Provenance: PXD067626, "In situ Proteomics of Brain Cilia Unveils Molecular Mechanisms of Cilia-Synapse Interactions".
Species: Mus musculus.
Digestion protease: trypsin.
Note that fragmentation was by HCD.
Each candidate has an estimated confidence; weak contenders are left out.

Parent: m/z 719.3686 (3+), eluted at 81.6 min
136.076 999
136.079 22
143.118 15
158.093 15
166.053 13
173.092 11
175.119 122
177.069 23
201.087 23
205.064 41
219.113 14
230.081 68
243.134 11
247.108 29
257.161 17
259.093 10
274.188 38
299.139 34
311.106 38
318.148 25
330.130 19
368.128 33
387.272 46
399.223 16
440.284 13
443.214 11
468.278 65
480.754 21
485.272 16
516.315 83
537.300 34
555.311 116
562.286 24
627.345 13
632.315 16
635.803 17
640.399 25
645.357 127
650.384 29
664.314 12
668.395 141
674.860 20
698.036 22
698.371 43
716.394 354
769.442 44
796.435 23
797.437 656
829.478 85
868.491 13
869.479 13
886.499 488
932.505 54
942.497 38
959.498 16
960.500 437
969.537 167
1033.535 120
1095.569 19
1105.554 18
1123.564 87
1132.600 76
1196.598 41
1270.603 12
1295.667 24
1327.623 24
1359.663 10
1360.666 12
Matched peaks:
immonium Y: 136.076
b4: 797.437
y8: 886.499
b5: 960.500
y6: 716.394
y9-CH4SO: 969.537
b3: 668.395
y5: 645.357
y1: 175.119
y9: 1033.535
b2: 555.311
b6: 1123.564
y7: 829.478
y4: 516.315
y10-CH4SO: 1132.600
b1: 468.278
a5: 932.505
y3: 387.272
a4: 769.442
prec-CH4SO+++ iso1: 698.371
y10: 1196.598
int M(+15.99)G: 205.064
int YM(+15.99): 311.106
b5-H2O: 942.497
y2: 274.188
b2-H2O: 537.300
int YM(+15.99)G: 368.128
b3-H2O: 650.384
int M(+15.99)GL: 318.148
a3: 640.399
y11-CH4SO: 1295.667
b8: 1327.623
int AE: 201.087
int M(+15.99)G-CO: 177.069
prec-CH4SO+++: 698.036
int AEE: 330.130
a6: 1095.569
b6-H2O: 1105.554
y2-NH3: 257.161
y1-NH3: 158.093
y8-H2O: 868.491
y5-H2O: 627.345
y8-NH3: 869.479
a1: 440.284
b7: 1270.603
y11 iso1: 1360.666
int LAEE: 443.214
int LE: 243.134
int AE-CO: 173.092
y11: 1359.663
int EE: 259.093
Possible sequences:
1) (+304.21)-YSLEYYM(+15.99)GLAEELVR: 99%
Elemental formula: C92[13C]7H151N19[15N]2O30S; Monoisotopic mass: 2155.0832 Da; Cleavages seen: 14 of 14; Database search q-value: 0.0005; Neutral mass: 2155.084 Da; Residues the ladder does not order: none